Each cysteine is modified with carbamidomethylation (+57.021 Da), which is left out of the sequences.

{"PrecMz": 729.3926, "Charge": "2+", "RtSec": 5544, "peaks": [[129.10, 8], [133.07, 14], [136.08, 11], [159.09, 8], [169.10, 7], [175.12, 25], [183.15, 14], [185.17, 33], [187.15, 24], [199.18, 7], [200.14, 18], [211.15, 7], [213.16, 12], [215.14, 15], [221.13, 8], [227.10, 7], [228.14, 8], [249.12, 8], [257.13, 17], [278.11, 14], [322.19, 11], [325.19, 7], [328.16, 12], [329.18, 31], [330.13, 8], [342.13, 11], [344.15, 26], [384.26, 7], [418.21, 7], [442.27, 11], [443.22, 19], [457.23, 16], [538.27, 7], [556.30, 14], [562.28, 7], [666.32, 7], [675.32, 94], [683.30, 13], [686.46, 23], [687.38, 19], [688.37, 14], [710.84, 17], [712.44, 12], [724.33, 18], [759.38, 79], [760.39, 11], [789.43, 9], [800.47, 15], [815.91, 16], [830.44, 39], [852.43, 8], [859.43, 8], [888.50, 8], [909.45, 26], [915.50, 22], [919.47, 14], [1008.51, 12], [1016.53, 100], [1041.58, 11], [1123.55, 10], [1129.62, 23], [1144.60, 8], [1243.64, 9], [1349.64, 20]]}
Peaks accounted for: 688.37 (y6), 830.44 (y8), 1016.53 (y9), 1129.62 (y10), 1243.64 (y11), 215.14 (b2), 329.18 (b3), 442.27 (b4), 129.10 (y1-H2O), 556.30 (y10-H2O^2+), 187.15 (a2), 257.13 (AAN internal), 159.09 (immonium W)
Sequence: TLNIWAANLEANK
Match probability: 0.85
Other possibilities: AANALTDLGLVAGDR at M+1 0.10
Chemical formula: C65H104N18O20 | Matched intensity: 28% | Cleavages seen: 5 of 12 | Protein match: S-adenosylmethionine-dependent methyltransferase UmaA (umaA, Q6MX39) | Position in protein: 234-246 | Residues the ladder does not order: T1-L2, N8-K13
Probable second peptide in the scan: IVDDLLPAPEDVGKGESEFR, charge 3, m/z 729.37; its peaks: 175.12 (y1), 213.16 (b2), 322.19 (y2), 443.22 (b4), 538.27 (y4), 724.33 (y6), 852.43 (y7), 909.45 (y8), 1008.51 (y9), 1123.55 (y10), 1349.64 (y12)

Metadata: Organism: Mycobacterium tuberculosis H37Rv. The proteins were cleaved with trypsin. The peptides were measured on Orbitrap Eclipse.